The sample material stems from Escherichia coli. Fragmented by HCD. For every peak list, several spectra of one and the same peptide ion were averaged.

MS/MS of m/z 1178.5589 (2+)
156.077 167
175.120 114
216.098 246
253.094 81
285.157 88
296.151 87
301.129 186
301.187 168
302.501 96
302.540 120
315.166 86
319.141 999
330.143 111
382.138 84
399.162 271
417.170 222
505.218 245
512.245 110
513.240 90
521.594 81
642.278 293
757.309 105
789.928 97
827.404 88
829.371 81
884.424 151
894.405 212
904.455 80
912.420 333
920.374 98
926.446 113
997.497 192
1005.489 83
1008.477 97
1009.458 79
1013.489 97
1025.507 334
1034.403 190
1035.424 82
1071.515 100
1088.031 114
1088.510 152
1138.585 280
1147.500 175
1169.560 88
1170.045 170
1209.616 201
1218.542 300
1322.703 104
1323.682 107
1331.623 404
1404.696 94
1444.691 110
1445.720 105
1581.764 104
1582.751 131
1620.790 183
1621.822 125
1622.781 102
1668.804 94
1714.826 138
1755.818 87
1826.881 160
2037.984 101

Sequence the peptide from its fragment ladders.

Precursor m/z = 1178.5589, charge = 2+, neutral mass = 2355.103 Da.

With water plus a proton (19.018) as the starting point, the y ladder from the C-terminus reads:
y2 319.141: +300.123 = a gap (could be H + Y, or N + W, in either order)
y3 505.218: +186.077 = W
y4 642.278: +137.060 = H
y5 757.309: +115.031 = D
y6 920.374: +163.065 = Y
y7 1034.403: +114.029 = N
y8 1147.500: +113.097 = L/I
y9 1218.542: +71.042 = A
y10 1331.623: +113.081 = L/I
y11 1444.691: +113.068 = L/I
y12 1581.764: +137.073 = H
y13 1668.804: +87.040 = S
y14 1755.818: +87.014 = S
From the last y ion to the whole peptide (MH+): 600.29 = a gap, not read here

b-ion ladder, read starting at the N-terminus, from a single proton (1.007):
b2 216.098: +215.091 = a gap (could be N + T, or Q + S, in either order)
b3 330.143: +114.045 = N
b4 417.170: +87.027 = S
b 912.420: +495.250 = a gap, not read here
b 1025.507: +113.087 = L/I
b 1138.585: +113.078 = L/I
b 1209.616: +71.031 = A
b 1322.703: +113.087 = L/I
b 1714.826: +392.123 = a gap, not read here

Across the two ladders, b 417.170 to the complement of y 1755.818: 184.13 = a gap (could be A + L/I, in either order)

Combined: [215.091 Da]NS[184.13 Da]SSHLLALNYDHW[300.123 Da]. These steps give only the mass of each gap. Any L could be I.

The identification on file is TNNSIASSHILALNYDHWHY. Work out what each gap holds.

- TN: calculated 215.091, observed 215.091
- IA: calculated 184.121, observed 184.13
- HY: calculated 300.122, observed 300.123
The peptide's calculated mass is 2355.103 Da.

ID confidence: 99%
Fragment annotation:
  216.10 b(2)
  253.09 int DH
  301.13 y(2)-H2O
  315.17 int NSI
  319.14 y(2)
  330.14 b(3)
  399.16 b(4)-H2O
  417.17 b(4)
  505.22 y(3)
  512.25 b(5)-H2O
  513.24 b(10)^2
  642.28 y(4)
  757.31 y(5)
  884.42 a(9)
  894.41 b(9)-H2O
  912.42 b(9)
  920.37 y(6)
  926.45 b(17)^2
  997.50 a(10)
  1005.49 y(17)-NH3^2
  1008.48 b(10)-NH3
  1025.51 b(10)
  1034.40 y(7)
  1035.42 y(7)+i
  1088.03 b(19)^2
  1138.59 b(11)
  1147.50 y(8)
  1169.56 precursor-H2O^2
  1170.05 precursor-NH3^2
  1209.62 b(12)
  1218.54 y(9)
  1322.70 b(13)
  1331.62 y(10)
  1444.69 y(11)
  1581.76 y(12)
  1582.75 b(15)-NH3
  1668.80 y(13)
  1714.83 b(16)
  1755.82 y(14)
  1826.88 y(15)
  2037.98 b(18)